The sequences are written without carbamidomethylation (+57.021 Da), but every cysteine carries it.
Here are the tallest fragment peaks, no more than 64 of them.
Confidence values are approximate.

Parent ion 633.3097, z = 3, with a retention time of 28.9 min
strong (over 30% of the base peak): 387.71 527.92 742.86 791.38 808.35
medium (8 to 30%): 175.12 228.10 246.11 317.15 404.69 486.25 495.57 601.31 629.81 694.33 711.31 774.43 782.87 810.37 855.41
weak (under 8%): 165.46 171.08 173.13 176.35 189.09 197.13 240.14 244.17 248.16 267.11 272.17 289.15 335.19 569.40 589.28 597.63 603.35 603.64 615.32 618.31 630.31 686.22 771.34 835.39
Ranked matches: {"TSGAPPESNPADVRGEGTR": "very likely, 90%"}
PTMs: none
Calculated mass: 1896.8926 Da
Mass error: +7.7 ppm
Explained intensity: 53%
Source protein: Neurofascin (NFASC, A0A6J2EEL3)
Measured neutral mass: 1896.907 Da
Peak annotations: 791.38 y15 2+; 742.86 y14 2+; 387.71 y7 2+; 228.10 b3-H2O; 855.41 y17 2+; 175.12 y1; 694.33 y13 2+; 246.11 b3; 782.87 y15-NH3 2+; 774.43 y7; 317.15 b4; 629.81 y12 2+; 189.09 b2; 171.08 b2-H2O; 289.15 a4

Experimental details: Species: Zalophus californianus. Post-mortem CSF (100 µg protein) lysed in SDS/TEAB, reduced with DTT, alkylated with chloroacetamide, S-Trap trypsin digestion, C18 cleanup; nano-LC C18 65 min gradient on Orbitrap Fusion Lumos, positive mode, DDA with HCD. The sample: material: cerebrospinal fluid; setting: stranded animals in rehabilitation, collected post-mortem. Enzyme used for proteolysis: trypsin. Acquisition was done on Orbitrap Fusion Lumos.